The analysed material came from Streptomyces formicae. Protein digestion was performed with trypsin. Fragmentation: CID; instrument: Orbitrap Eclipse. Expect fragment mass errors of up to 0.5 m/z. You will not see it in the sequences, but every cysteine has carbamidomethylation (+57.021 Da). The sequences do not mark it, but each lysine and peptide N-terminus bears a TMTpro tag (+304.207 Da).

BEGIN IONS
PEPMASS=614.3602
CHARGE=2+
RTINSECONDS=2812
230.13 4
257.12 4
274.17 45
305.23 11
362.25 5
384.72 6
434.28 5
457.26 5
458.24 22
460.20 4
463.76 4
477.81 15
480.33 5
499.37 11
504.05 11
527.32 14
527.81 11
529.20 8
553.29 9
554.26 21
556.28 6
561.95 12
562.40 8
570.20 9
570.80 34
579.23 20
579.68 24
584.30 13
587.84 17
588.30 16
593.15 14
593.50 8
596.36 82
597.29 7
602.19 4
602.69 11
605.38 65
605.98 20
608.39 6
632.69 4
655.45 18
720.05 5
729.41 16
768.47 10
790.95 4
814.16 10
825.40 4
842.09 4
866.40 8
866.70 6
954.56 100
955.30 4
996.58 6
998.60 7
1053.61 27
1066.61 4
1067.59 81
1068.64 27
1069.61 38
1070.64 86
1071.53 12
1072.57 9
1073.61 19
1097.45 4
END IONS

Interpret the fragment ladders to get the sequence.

The precursor has m/z 614.3602 and charge 2+, which gives a neutral mass of 1226.706 Da.

y series, read from the C-terminus, beginning at water plus a proton (19.018):
y2 274.17: +255.15 = maybe R + V; order not shown
y? 460.20: +186.03 = maybe W, or A + D, or E + G, or S + V; order not shown
y? 729.41: +269.21 = maybe L/I + R; order not shown
y? 866.40: +136.99 = H
From the last y ion up to MH+: 361.31 = G with the terminal +304.21

b series, read from the N-terminus, starting from a proton (1.007):
b1 362.25: +361.24 = G with the terminal +304.21
b2 499.37: +137.12 = H
b? 655.45: +156.08 = maybe R, or G + V; order not shown
b? 768.47: +113.02 = L/I
b? 825.40: +56.93 = G
b? 954.56: +129.16 = E
b? 1053.61: +99.05 = V
Last b -> MH+ - H2O (whole peptide): 156.09 = R

Sequence with mass gaps: GH{156.08}LGEVR. L stands for leucine or isoleucine, which have the same mass.

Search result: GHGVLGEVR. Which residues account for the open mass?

- GV: calculated 156.090, observed 156.08
Whole peptide: calculated 1226.706 Da, measured 1226.706.

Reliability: 0.99
Peak annotations: y2-NH3 (257.12), y2 (274.17), b1 (362.25), y4 (460.20), b7 2+ (477.81), b2 (499.37), b8 2+ (527.32), parent-H2O 2+ (605.38), b4 (655.45), y7 (729.41), b5 (768.47), b6 (825.40), y8 (866.40), b7 (954.56), b8 (1053.61)